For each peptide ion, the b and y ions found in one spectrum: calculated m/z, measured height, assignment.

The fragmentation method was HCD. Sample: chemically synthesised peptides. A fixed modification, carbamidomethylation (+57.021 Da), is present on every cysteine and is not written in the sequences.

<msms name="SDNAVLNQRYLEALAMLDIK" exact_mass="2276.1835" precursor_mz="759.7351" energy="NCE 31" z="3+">
<Mz>147.113 203.066 260.197 317.109 375.224 388.146 487.215 488.308 600.299 619.348 690.385 718.403 782.432 803.470 839.453 874.507 895.995 945.529 981.048 1003.549 1038.070 1161.565</Mz>
<i>37 22 59 43 18 67 18 14 8 14 37 12 14 18 29 16 100 51 18 18 12 8</i>
<ann>"y1" "b2" "y2" "b3" "y3" "b4" "b5" "y4" "b6" "y5" "y6" "y12(2+)" "y13(2+)" "y7" "y14(2+)" "y8" "y15(2+)" "y16(2+)" "y17(2+)" "y9" "y18(2+)" "b10"</ann>
</msms>

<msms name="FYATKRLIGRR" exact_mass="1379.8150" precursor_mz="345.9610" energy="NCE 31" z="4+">
<Mz>175.119 300.207 307.708 311.139 331.220 333.889 357.568 385.759 388.242 411.923 449.806 500.330 501.326 535.849 614.410</Mz>
<i>33 2 2 1 1 13 100 2 6 59 9 33 7 35 2</i>
<ann>"y1" "y7(3+)" "y5(2+)" "b2" "y2" "y8(3+)" "y9(3+)" "y6(2+)" "y3" "y10(3+)" "y7(2+)" "y8(2+)" "y4" "y9(2+)" "y5"</ann>
</msms>

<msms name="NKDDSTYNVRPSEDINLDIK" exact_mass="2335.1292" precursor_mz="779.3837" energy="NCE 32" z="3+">
<Mz>147.113 243.145 260.197 358.172 375.224 473.199 488.308 597.281 602.351 650.349 699.883 715.435 756.904 811.358 838.436 867.900 888.960 924.922 932.476 981.464 989.989 1038.977 1047.503 1143.589</Mz>
<i>48 21 89 17 19 11 5 5 3 5 5 16 8 19 13 10 10 16 32 8 48 33 100 8</i>
<ann>"y1" "b2" "y2" "b3" "y3" "b4" "y4" "b10(2+)" "y5" "y11(2+)" "y12(2+)" "y6" "y13(2+)" "b14(2+)" "y14(2+)" "b15(2+)" "y15(2+)" "b16(2+)" "y16(2+)" "b17(2+)" "y17(2+)" "b18(2+)" "y18(2+)" "y10"</ann>
</msms>

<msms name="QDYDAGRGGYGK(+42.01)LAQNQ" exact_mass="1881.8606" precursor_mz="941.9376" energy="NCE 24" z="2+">
<Mz>244.093 261.119 389.178 460.215 522.183 573.299 655.792 712.334 747.852 811.882 820.395 868.903 920.386 1083.449 1140.470 1290.655 1310.576 1361.692 1423.660 1476.719 1494.697</Mz>
<i>52 62 56 55 14 18 32 16 41 49 13 52 12 36 16 13 62 15 100 11 68</i>
<ann>"b2" "y2" "y3" "y4" "b4" "y5" "b12(2+)" "b13(2+)" "b14(2+)" "b15(2+)" "y15(2+)" "b16(2+)" "b9" "b10" "b11" "y12" "b12" "y13" "b13" "y14" "b14"</ann>
</msms>

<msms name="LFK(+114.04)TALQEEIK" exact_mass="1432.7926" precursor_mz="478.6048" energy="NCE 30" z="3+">
<Mz>147.113 260.197 261.160 338.195 389.239 503.298 518.282 587.327 646.341 660.862 675.382 759.425 788.466 830.462 931.509</Mz>
<i>56 41 38 10 37 17 68 26 100 20 52 50 17 34 45</i>
<ann>"y1" "y2" "b2" "b5(2+)" "y3" "b3" "y4" "y9(2+)" "y5" "y10(2+)" "b5" "y6" "b6" "y7" "y8"</ann>
</msms>

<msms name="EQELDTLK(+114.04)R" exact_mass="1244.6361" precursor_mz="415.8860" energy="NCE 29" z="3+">
<Mz>175.119 209.132 258.108 265.674 316.198 373.711 387.151 417.257 430.253 500.235 530.341 615.262 631.389 746.416 859.500</Mz>
<i>41 2 9 7 10 5 7 100 3 2 54 2 47 51 5</i>
<ann>"y1" "y2(2+)" "b2" "y3(2+)" "y4(2+)" "y5(2+)" "b3" "y2" "y6(2+)" "b4" "y3" "b5" "y4" "y5" "y6"</ann>
</msms>

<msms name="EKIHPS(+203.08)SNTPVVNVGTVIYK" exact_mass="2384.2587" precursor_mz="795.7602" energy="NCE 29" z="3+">
<Mz>147.113 258.145 310.176 371.229 423.260 496.792 508.288 522.329 594.853 599.291 623.376 680.398 697.352 779.466 803.907 853.441 893.509 992.578 1096.527 1188.699 1197.575 1393.696</Mz>
<i>9 3 32 9 19 5 80 8 68 6 8 99 7 36 3 3 100 73 2 58 16 6</i>
<ann>"y1" "b2" "y2" "b3" "y3" "y9(2+)" "b4" "y4" "y11(2+)" "b9(2+)" "y5" "y6" "b11(2+)" "y7" "b13(2+)" "b14(2+)" "y8" "y9" "b8" "y11" "b9" "b11"</ann>
</msms>

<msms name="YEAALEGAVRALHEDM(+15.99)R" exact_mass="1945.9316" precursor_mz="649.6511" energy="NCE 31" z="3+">
<Mz>175.119 293.113 322.154 364.150 435.187 522.256 548.271 571.790 607.309 635.820 700.341 756.883 792.402 827.920 887.404 892.441</Mz>
<i>4 54 24 26 6 1 1 2 4 26 34 39 34 100 1 21</i>
<ann>"y1" "b2" "y2" "b3" "b4" "y8(2+)" "b5" "y9(2+)" "y10(2+)" "y11(2+)" "y12(2+)" "y13(2+)" "y14(2+)" "y15(2+)" "y7" "y16(2+)"</ann>
</msms>

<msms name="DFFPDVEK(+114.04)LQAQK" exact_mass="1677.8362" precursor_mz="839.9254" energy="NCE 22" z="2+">
<Mz>147.113 263.103 275.171 346.208 410.171 474.267 587.351 622.251 635.344 708.878 721.319 782.412 829.489 850.362 958.532 1057.600 1092.500 1172.627 1205.584 1269.680 1333.642 1404.679 1416.748 1532.738</Mz>
<i>4 15 2 5 9 4 3 1 100 39 4 7 4 2 9 3 2 3 2 34 3 2 1 2</i>
<ann>"y1" "b2" "y2" "y3" "b3" "y4" "y5" "b5" "y10(2+)" "y11(2+)" "b6" "y12(2+)" "y6" "b7" "y7" "y8" "b8" "y9" "b9" "y10" "b10" "b11" "y11" "b12"</ann>
</msms>

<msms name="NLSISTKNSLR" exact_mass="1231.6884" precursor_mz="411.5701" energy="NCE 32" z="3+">
<Mz>175.119 228.134 288.203 309.190 315.166 359.714 375.235 403.230 459.772 473.254 489.278 503.288 559.830 617.373 718.421 805.453 918.537</Mz>
<i>58 17 19 16 5 20 33 100 22 2 81 45 6 32 24 93 3</i>
<ann>"y1" "b2" "y2" "y5(2+)" "b3" "y6(2+)" "y3" "y7(2+)" "y8(2+)" "b9(2+)" "y4" "y9(2+)" "y10(2+)" "y5" "y6" "y7" "y8"</ann>
</msms>

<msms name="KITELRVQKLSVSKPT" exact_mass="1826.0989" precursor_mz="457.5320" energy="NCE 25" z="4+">
<Mz>217.118 366.219 403.927 432.245 432.938 452.617 472.277 484.798 529.314 531.314 537.670 548.846 567.009 618.346</Mz>
<i>43 14 43 29 7 100 14 14 86 14 14 29 86 36</i>
<ann>"y2" "y7(2+)" "b10(3+)" "y4" "b11(3+)" "y12(3+)" "b4" "b8(2+)" "y14(3+)" "y5" "b14(3+)" "b9(2+)" "y15(3+)" "y6"</ann>
</msms>

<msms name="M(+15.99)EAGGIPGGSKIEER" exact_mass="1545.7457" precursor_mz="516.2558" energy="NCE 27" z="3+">
<Mz>175.119 277.085 304.162 348.122 409.722 433.204 462.165 486.759 543.301 546.288 571.812 575.249 600.323 635.841 700.362 818.437 875.458 972.511</Mz>
<i>2 23 8 14 1 2 1 100 5 5 7 3 54 52 7 1 3 24</i>
<ann>"y1" "b2" "y2" "b3" "y7(2+)" "y3" "b5" "y9(2+)" "y10(2+)" "y4" "y11(2+)" "b6" "y12(2+)" "y13(2+)" "y14(2+)" "y7" "y8" "y9"</ann>
</msms>